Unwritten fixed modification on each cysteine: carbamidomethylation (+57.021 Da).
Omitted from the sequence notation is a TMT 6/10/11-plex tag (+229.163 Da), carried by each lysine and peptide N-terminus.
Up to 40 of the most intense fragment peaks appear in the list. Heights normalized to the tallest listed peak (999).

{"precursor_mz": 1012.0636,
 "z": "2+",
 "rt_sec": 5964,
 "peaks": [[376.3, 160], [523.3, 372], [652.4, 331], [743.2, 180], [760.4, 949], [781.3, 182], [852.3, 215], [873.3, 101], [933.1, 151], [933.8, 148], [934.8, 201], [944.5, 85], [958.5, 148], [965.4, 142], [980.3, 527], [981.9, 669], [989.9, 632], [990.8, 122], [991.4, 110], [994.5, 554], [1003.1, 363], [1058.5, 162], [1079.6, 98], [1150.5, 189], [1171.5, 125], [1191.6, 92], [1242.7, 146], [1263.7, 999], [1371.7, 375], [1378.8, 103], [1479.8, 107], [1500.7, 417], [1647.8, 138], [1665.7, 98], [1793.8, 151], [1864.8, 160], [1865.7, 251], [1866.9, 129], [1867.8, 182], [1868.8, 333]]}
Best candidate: TGRTDIANLAEEFK
ID confidence: confident
Alternative assignments: nothing close
PTMs: only the fixed ones | Chemical formula: C83[13C]8H149N21[15N]2O28 | Error: -1.2 ppm | Matched intensity: 56% | Bond coverage: 11 of 13 | Protein: Aconitate hydratase, mitochondrial (Aco2, Q99KI0) | Organism: Mus musculus | Precursor neutral mass: 2022.113 Da
Fragment assignments: y1 376.3, y2 523.3, y3 652.4, b5-NH3 743.2, b5 760.4, y4 781.3, y5 852.3, b6 873.3, b7 944.5, y6 965.4, precursor-H2O 2+ 1003.1, b8 1058.5, y7 1079.6, y8 1150.5, b9 1171.5, b10 1242.7, y9 1263.7, b11 1371.7, y10 1378.8, y11 1479.8, b12 1500.7, b13 1647.8

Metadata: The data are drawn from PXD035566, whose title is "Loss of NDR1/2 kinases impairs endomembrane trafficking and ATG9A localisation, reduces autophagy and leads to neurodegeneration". In terms of species, the sample is from Mus musculus. The sample: strain: C57BL/6J background; material: hippocampus; time: postnatal day 20; extract: total proteome (phospho-enrichment flow-through), high-pH reversed-phase fraction; tmt mix: 5 control and 5 Ndr1/2 double knockout hippocampi; fraction: high-pH fraction 4. Digestion was done with trypsin. Fragment spectra were generated by CID and measured on Orbitrap Eclipse. Fragments were measured at unit resolution, so match them within 0.5 m/z.